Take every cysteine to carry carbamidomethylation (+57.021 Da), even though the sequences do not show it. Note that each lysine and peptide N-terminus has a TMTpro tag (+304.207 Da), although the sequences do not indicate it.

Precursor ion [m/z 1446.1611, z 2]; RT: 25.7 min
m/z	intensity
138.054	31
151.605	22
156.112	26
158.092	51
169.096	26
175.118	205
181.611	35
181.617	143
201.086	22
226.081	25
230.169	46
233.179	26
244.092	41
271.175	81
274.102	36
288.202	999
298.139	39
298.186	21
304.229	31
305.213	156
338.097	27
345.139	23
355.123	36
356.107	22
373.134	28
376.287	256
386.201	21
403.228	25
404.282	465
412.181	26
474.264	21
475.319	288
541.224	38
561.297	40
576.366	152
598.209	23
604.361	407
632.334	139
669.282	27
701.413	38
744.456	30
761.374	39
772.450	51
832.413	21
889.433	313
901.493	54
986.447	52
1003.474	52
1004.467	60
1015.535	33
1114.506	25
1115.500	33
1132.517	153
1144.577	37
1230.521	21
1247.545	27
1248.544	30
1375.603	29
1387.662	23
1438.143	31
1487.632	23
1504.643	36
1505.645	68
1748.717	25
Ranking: {"VAEPAENEQDEQDENGAEASADLR": 0.99}
Modified residues: only the fixed ones
Intensity explained: 88%
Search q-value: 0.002
Protein's organism: Homo sapiens
Order not shown by the fragments: Q9-D10
Assignments: 288.202 = y2; 404.282 = b1; 604.361 = b3; 889.433 = y9; 475.319 = b2; 376.287 = a1; 175.118 = y1; 305.213 = tag ion; 1132.517 = y11; 576.366 = a3; 632.334 = y6; 271.175 = y2-NH3; 901.493 = b6; 1003.474 = y10; 986.447 = y10-NH3; 158.092 = y1-NH3; 772.450 = b5; 244.092 = internal EN; 561.297 = y5; 761.374 = y7; 298.139 = internal AEP; 701.413 = b4; 541.224 = internal PAENE; 1144.577 = b8; 1504.643 = y14; 355.123 = internal ENE-H2O; 274.102 = internal SAD; 1115.500 = y11-NH3; 1015.535 = b7; 744.456 = a5; 1248.544 = y12 M+1; 1375.603 = y13; 373.134 = internal ENE; 669.282 = internal PAENEQ; 1247.545 = y12; 412.181 = internal PAEN; 169.096 = internal PA; 403.228 = y3; 1114.506 = y11-H2O; 226.081 = internal EN-H2O; 1487.632 = y14-NH3; 345.139 = internal ASAD; 1387.662 = b10; 201.086 = internal AE; 386.201 = y3-NH3; 474.264 = y4; 832.413 = y8; 1230.521 = y12-NH3

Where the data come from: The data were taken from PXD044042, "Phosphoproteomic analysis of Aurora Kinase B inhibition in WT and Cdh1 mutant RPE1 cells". The sample material stems from Homo sapiens. Experimental condition: strain: RPE1; material: cells; tmt mix: wild type and Cdh1 mutant, barasertib and untreated. Proteolysis: trypsin. Instrument: Orbitrap Eclipse; fragmentation: HCD.